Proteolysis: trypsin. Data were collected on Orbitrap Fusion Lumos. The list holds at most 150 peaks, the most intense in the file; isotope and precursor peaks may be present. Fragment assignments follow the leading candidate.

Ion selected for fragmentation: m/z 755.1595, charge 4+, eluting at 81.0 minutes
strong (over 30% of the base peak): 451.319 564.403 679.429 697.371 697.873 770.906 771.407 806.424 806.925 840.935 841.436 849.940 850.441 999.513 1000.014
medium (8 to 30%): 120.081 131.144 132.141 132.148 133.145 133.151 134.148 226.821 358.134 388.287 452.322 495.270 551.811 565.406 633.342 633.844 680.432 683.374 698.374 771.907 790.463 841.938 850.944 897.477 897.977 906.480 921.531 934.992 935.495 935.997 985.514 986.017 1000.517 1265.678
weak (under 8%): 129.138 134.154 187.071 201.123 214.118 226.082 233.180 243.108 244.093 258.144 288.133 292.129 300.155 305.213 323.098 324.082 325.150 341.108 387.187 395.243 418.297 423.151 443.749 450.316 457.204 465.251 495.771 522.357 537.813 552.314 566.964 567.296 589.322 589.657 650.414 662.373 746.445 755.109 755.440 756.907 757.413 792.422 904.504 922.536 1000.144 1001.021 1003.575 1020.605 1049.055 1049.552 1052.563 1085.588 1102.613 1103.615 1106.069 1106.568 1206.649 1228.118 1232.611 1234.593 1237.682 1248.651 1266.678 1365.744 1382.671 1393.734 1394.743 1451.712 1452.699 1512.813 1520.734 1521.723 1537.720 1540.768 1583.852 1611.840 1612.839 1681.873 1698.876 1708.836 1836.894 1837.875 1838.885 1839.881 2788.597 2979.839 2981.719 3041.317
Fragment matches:
ion	m/z
y(1) +K(tmtpro)	451.319
y(2) +L	564.403
y(3) +D	679.429
y(5) +NQ	921.531
y(6) +V	1020.605
b(1) +(tmtpro)-I	418.297
b(4) +GRD	746.445
b(6)(2+) +NE	495.270
b(7) +I	1102.613
b(7)(2+)	551.811
b(8) +Y	1265.678
b(8)(2+)	633.342
b(9) +Q	1393.734
b(9)(2+)	697.371
b(10)(2+) +F	770.906
b(11) +A	1611.840
b(11)(2+)	806.424
b(12) +S	1698.876
b(12)(2+)	849.940
b(13)(2+) +I	906.480
b(14)(2+) +G	934.992
b(15)(2+) +E	999.513
b(16)(2+) +V	1049.055
b(17)(2+) +N	1106.069
y(4)-NH3	790.463
y(4)-H2O(2+)	395.243
y(5)-NH3	904.504
y(6)-NH3	1003.575
b(7)-NH3	1085.588
b(8)-NH3	1248.651
b(12)-H2O(2+)	840.935
b(13)-H2O(2+)	897.477
a(8)	1237.682
a(9)	1365.744
a(11)	1583.852
internal GE	187.071
internal SI	201.123
internal VN	214.118
internal NE-H2O	226.082
internal NQ	243.108
internal NE	244.093
internal SIG	258.144
internal YQ	292.129
internal IGE	300.155
internal NQD	358.134
internal SIGE	387.187
internal VNQD	457.204
immonium F	120.081
tag ion	305.213
tag reporter	129.138
tag reporter	131.144
tag reporter	132.141
tag reporter	132.148
tag reporter	133.145
tag reporter	133.151
tag reporter	134.148
tag reporter	134.154
y(1) 13C	452.322
b(6)(2+) 13C	495.771
b(7)(2+) 13C	552.314
y(2) 13C	565.406
b(8)(2+) 13C	633.844
y(3) 13C	680.432
b(9)(2+) 13C	697.873
b(9)(2+) 13C2	698.374
b(10)(2+) 13C	771.407
b(10)(2+) 13C2	771.907
b(11)(2+) 13C	806.925
b(12)-H2O(2+) 13C	841.436
b(12)-H2O(2+) 13C2	841.938
b(12)(2+) 13C	850.441
b(12)(2+) 13C2	850.944
b(13)-H2O(2+) 13C	897.977
y(5) 13C	922.536
b(14)(2+) 13C	935.495
b(14)(2+) 13C2	935.997
b(15)(2+) 13C	1000.014
b(15)(2+) 13C2	1000.517
b(15)(2+) 13C3	1001.021
b(16)(2+) 13C	1049.552
b(7) 13C	1103.615
b(17)(2+) 13C	1106.568
b(8) 13C	1266.678
b(9) 13C	1394.743
b(11) 13C	1612.839
Candidate: (tmtpro)-IGRDNEIYQFASIGEVNQDLK(tmtpro)
Probability correct: 0.99
Modified residues: a TMTpro tag on the N-terminus and a TMTpro tag on K21 | Formula: C121[13C]14H215N31[15N]4O42 | Mass error: -0.9 ppm | Backbone bonds with an ion: 17 of 20 | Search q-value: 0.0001